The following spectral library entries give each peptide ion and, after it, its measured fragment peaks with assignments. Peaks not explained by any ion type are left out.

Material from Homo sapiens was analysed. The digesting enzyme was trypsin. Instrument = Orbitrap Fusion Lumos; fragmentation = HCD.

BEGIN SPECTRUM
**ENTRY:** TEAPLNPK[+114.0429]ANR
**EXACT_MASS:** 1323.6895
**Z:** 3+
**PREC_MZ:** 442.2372
m/z & Intensität (%) & Zuordnung \\
141.102 & 18 & AP-CO internal \\
169.097 & 16 & AP internal \\
175.119 & 12 & y1 \\
183.149 & 33 & PL-CO internal \\
203.102 & 71 & a2 \\
211.143 & 23 & PL internal \\
228.133 & 8 & LN internal \\
231.097 & 48 & b2 \\
302.135 & 13 & b3 \\
325.188 & 32 & PLN internal \\
341.685 & 9 & y5-NH3++ \\
350.199 & 80 & y5++ \\
360.200 & 64 & y3 \\
396.224 & 12 & APLN internal \\
399.187 & 10 & b4 \\
512.283 & 24 & y8++ \\
602.341 & 15 & y4 \\
699.390 & 100 & y5 \\
813.431 & 38 & y6 \\
926.517 & 14 & y7 \\
END SPECTRUM
Match confidence: very strong, 99%